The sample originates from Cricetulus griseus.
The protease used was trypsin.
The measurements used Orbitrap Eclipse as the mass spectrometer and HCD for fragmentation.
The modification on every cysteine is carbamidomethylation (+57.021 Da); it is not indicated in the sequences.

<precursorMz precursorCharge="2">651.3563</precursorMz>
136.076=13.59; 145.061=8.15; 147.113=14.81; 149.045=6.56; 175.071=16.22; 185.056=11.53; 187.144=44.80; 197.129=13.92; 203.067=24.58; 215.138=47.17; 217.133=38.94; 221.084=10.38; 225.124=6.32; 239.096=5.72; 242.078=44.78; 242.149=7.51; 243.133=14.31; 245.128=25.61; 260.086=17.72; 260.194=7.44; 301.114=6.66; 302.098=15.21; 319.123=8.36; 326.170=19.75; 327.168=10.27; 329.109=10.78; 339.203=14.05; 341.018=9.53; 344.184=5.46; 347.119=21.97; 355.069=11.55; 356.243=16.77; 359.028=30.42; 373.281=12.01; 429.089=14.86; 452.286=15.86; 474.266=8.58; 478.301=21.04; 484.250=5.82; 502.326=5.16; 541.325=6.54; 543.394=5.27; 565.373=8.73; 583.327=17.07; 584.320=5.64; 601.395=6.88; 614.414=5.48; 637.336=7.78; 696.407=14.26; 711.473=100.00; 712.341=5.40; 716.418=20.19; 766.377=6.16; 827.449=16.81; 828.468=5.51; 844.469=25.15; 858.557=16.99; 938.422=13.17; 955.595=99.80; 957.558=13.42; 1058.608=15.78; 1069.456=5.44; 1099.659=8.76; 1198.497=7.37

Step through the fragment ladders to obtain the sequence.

Precursor (2+) at m/z 651.3563: neutral mass 1300.698 Da.

Beginning at water plus a proton (19.018), read the y ions from the C-terminus:
y1 147.113: +128.095 = K
y2 260.194: +113.081 = L/I
y3 373.281: +113.087 = L/I
y5 543.394: +170.113 = a gap that could be A + V, or G + L/I
y6 614.414: +71.020 = A
y7 711.473: +97.059 = P
y8 858.557: +147.084 = F
y9 955.595: +97.038 = P
y11 1099.659: +144.064 = a gap that could be G + S
Delta mass, final y ion to intact peptide (MH+): 202.05 = a gap that could be D + S

b series | from N-terminus | start H+ (1.007):
b2 203.067: +202.060 = a gap that could be A + M, or D + S
b3 260.086: +57.019 = G
b4 347.119: +87.033 = S

Reading, N- to C-terminus: [gap 202.060]GSPFPA[gap 170.113]LLK (unresolved stretches are given as masses). Any L could be I.

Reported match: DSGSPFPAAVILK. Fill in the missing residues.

202.060 = DS (calculated 202.059)
170.113 = AV (calculated 170.106)
Peptide mass: 1300.703 Da (calculated).

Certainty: 99%
Fragment annotation: 147.113 = y1; 260.194 = y2; 373.281 = y3; 543.394 = y5; 614.414 = y6; 711.473 = y7; 356.243 = y7 2+; 858.557 = y8; 955.595 = y9; 478.301 = y9 2+; 1099.659 = y11; 203.067 = b2; 260.086 = b3; 347.119 = b4; 541.325 = y11-H2O 2+; 185.056 = b2-H2O; 242.078 = b3-H2O; 329.109 = b4-H2O; 175.071 = a2; 319.123 = a4; 145.061 = int. SG; 217.133 = int. PF-CO; 242.149 = int. AAV; 245.128 = int. PF; 339.203 = int. PAAV; 452.286 = int. PAAVI; 565.373 = int. PAAVIL; 583.327 = int. PFPAAV
Probable second peptide in the scan: ELTLQDVELLK (2+), giving 243.133 = b2; 502.326 = y4; 601.395 = y5; 716.418 = y6; 957.558 = y8; 1058.608 = y9